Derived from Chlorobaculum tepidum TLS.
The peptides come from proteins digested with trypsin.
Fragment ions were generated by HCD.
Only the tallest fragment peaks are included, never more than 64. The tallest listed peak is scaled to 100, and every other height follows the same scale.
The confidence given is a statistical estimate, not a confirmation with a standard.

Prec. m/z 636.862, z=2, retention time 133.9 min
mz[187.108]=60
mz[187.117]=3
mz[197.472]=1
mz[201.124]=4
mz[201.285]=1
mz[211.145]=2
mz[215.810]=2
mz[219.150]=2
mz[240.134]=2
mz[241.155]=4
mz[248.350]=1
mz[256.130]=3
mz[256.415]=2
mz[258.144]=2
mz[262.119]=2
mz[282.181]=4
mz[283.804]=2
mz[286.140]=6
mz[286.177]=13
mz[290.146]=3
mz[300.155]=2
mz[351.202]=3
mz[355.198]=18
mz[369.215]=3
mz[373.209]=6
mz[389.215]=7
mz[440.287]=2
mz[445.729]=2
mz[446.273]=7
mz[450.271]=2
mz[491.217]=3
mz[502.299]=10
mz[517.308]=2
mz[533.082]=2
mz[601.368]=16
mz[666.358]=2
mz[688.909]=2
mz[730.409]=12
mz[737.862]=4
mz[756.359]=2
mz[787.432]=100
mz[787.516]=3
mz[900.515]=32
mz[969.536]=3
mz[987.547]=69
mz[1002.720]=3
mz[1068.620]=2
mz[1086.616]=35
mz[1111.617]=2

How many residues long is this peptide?
A total of 12 residues.

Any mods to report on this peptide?
Nope.

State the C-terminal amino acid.
R (arginine).

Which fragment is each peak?
b(2) 187.108 | int(SI) 201.124 | int(SIG-18) 240.134 | int(SIG) 258.144 | int(GEV) 286.140 | b(3) 286.177 | y(2) 290.146 | int(IGE) 300.155 | b(4)-18 355.198 | b(4) 373.209 | y(3) 389.215 | y(4) 502.299 | y(5) 601.368 | y(6) 730.409 | y(7) 787.432 | y(8) 900.515 | y(9)-18 969.536 | y(9) 987.547 | y(10) 1086.616

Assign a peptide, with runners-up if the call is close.
SVVSIGEVLVDR, 99%

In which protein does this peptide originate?
DUF3109 family protein (CT1194, Q8KD60), residues 5 to 16.

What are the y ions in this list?
y2, y3, y4, y5, y6, y7, y8, y9 and y10.

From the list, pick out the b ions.
b2, b3 and b4.